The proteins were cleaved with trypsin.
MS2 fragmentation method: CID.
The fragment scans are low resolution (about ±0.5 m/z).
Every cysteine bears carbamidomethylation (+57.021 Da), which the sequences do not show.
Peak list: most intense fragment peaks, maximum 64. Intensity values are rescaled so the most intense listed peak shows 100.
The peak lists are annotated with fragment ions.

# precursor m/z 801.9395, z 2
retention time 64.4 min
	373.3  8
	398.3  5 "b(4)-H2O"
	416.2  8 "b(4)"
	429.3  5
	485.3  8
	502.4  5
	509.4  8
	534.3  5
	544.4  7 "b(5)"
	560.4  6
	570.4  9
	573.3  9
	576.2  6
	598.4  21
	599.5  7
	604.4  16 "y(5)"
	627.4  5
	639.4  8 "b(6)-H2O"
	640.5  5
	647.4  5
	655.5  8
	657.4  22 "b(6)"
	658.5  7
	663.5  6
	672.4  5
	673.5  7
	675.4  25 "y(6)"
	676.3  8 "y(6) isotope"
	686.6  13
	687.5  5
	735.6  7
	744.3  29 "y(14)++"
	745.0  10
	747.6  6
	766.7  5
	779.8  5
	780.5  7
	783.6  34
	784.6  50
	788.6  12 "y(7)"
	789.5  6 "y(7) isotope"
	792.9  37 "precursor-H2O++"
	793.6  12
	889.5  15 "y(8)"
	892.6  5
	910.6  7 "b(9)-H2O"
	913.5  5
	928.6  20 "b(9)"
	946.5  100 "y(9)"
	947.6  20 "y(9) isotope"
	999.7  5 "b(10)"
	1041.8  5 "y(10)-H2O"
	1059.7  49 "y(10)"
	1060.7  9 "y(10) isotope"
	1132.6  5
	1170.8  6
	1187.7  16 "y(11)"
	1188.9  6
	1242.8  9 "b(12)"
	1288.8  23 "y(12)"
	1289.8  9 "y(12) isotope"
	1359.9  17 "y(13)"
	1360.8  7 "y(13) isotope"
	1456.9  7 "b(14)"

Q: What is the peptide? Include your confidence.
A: DKATQLGTIANETIK (confident)

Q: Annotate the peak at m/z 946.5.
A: The ion y(9) accounts for m/z 946.5: the last 9 residues (GTIANETIK), charge 1+.